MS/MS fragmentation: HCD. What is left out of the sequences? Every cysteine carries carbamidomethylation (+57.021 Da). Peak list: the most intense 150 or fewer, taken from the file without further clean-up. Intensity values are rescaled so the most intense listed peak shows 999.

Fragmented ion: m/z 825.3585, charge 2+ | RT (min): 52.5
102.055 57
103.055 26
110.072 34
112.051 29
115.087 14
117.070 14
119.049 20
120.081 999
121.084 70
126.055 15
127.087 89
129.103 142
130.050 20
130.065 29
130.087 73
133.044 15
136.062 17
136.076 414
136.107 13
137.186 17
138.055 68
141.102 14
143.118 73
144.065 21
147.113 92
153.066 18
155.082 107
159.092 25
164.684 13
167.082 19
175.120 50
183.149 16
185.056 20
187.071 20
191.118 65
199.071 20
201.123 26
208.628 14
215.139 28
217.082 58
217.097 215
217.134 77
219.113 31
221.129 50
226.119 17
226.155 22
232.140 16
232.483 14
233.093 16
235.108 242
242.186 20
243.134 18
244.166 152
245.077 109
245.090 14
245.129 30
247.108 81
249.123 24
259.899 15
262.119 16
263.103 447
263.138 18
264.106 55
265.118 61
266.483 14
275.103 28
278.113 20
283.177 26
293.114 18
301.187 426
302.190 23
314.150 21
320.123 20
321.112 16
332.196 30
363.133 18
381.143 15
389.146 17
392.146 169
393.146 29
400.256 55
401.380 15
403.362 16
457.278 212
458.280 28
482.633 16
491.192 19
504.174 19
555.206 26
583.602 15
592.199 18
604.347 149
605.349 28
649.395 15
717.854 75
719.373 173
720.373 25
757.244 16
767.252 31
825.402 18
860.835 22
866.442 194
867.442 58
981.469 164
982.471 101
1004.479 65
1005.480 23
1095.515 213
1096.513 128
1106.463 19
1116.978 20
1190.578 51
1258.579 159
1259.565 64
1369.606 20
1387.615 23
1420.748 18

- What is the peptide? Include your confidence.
  FDEYNDFDFGVGPK
Reliability: very strong

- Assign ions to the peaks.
  102.055: E immonium
120.081: F immonium
121.084: F immonium M+1
127.087: int GP-CO
129.103: y1-H2O
130.087: y1-NH3
136.076: Y immonium
147.113: y1
155.082: int GP
217.082: int DE-CO
226.155: y2-H2O
235.108: a2
244.166: y2
245.077: int DE
245.090: b2-H2O
263.103: b2
264.106: b2 M+1
265.118: int EY-CO
275.103: int EY-H2O
278.113: int YN
283.177: y3-H2O
293.114: int EY
301.187: y3
302.190: y3 M+1
320.123: int DFG
392.146: b3
393.146: b3 M+1
400.256: y4
457.278: y5
458.280: y5 M+1
555.206: b4
604.347: y6
605.349: y6 M+1
719.373: y7
720.373: y7 M+1
767.252: b6-NH3
866.442: y8
867.442: y8 M+1
981.469: y9
982.471: y9 M+1
1095.515: y10
1096.513: y10 M+1
1258.579: y11
1369.606: y12-H2O
1387.615: y12

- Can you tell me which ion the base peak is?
  The signal at m/z 120.081 corresponds to F immonium, namely the immonium ion of phenylalanine.